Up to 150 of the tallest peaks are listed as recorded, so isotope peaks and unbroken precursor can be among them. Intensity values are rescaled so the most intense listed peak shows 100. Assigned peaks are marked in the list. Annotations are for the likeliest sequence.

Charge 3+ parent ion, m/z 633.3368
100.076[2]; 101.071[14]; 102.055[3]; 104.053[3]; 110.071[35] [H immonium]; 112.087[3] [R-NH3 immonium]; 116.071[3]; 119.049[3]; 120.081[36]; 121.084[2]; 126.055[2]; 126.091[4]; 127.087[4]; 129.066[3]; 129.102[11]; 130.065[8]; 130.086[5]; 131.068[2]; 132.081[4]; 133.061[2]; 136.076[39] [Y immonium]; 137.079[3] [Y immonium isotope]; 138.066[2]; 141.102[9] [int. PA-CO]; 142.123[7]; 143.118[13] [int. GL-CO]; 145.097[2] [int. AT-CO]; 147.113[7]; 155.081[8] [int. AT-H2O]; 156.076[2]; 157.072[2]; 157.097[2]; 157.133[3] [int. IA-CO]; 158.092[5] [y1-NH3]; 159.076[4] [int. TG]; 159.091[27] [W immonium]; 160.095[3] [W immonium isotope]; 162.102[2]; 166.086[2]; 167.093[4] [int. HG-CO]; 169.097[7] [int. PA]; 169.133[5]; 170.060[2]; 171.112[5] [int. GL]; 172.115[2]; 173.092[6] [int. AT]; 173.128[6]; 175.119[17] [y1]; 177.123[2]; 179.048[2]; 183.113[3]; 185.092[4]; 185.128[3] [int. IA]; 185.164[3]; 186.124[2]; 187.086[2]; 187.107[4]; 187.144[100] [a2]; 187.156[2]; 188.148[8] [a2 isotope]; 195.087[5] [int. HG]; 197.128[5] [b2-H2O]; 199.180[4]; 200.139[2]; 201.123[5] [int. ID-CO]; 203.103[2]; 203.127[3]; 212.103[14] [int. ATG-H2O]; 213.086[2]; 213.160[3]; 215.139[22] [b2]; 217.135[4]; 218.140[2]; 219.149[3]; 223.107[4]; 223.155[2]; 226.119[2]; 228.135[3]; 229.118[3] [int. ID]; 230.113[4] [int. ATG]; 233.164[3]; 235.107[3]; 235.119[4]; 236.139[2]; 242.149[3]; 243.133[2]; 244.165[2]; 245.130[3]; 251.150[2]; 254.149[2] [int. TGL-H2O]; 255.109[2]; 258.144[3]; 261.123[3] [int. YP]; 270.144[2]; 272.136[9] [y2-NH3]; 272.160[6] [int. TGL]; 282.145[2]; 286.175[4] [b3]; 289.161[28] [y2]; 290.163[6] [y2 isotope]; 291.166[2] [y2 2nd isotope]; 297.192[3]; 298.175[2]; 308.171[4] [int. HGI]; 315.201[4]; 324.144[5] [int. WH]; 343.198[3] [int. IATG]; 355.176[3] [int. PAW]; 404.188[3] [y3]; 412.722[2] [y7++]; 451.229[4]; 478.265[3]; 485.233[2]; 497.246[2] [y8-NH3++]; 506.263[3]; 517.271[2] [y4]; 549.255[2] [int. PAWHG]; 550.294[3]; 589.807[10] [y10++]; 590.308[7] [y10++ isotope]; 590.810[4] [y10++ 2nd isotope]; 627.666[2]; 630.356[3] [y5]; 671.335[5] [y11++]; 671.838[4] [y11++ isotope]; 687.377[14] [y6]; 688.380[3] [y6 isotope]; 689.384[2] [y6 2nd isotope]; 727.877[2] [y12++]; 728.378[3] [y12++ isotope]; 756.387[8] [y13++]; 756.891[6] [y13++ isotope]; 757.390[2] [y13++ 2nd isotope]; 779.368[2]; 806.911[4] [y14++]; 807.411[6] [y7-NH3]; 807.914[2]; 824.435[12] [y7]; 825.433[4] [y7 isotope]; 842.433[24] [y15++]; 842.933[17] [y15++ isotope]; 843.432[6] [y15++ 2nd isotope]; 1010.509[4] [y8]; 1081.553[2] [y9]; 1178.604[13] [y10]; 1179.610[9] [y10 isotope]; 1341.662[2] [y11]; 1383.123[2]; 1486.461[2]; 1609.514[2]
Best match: TIATGLYPAWHGIIDNR
Match confidence: confident
Alternatives: none close
Formula: C87H132N24O24 | Monoisotopic mass: 1896.9846 Da | Precursor error: +2.1 ppm | Observed mass: 1896.989 Da | Peptide ends: one end was not made by the enzyme | Order taken from the database: T1-I2

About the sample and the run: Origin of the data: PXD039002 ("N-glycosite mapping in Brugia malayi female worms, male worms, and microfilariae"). Sample species: Brugia malayi. Sample details: material: microfilariae; time: microfilariae; treatment: PNGase F deglycosylation in 18O water; extract: total tryptic peptides (no enrichment). Cleaved with trypsin. Peptides were fragmented with HCD and the spectra were recorded on Q Exactive.